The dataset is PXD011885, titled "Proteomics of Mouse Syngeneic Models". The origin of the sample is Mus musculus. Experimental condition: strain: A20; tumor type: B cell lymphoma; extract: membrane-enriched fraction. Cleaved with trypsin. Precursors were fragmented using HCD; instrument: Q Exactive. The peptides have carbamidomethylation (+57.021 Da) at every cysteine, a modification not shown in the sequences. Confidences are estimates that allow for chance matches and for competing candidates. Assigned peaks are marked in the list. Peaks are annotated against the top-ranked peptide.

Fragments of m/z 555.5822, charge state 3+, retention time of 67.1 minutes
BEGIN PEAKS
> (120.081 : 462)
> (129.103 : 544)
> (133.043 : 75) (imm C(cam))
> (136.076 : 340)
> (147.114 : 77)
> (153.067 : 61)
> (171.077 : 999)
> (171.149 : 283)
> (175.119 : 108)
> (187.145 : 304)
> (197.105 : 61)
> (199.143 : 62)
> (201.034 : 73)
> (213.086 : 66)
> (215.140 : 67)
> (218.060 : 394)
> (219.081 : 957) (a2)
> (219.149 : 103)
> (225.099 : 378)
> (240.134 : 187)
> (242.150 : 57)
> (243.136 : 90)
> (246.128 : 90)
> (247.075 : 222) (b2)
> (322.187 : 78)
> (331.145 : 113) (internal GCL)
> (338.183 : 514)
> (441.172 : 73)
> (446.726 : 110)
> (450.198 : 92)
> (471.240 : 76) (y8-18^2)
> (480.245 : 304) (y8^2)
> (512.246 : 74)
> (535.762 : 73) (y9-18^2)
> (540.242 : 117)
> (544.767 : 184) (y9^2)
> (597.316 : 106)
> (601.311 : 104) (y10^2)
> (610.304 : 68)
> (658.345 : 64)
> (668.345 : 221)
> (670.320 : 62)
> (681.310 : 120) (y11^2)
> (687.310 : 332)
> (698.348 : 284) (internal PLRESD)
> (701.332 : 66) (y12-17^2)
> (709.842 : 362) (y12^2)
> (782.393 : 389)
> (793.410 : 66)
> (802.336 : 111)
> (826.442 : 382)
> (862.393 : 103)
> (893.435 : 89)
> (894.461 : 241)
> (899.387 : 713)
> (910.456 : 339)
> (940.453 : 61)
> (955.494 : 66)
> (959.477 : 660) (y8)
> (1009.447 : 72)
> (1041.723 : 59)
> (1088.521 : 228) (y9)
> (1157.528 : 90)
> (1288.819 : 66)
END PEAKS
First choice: DMGCLEPLRESDKD
Reliability: 0.90
Chemical formula: C66H109N19O27S2; Calculated monoisotopic mass: 1663.7182 Da; Matched intensity: 29%; From protein: Integrin alpha-L (Itgal, P24063); Position in protein: 1149-1162; Protein's organism: Mus musculus; Observed mass: 1663.725 Da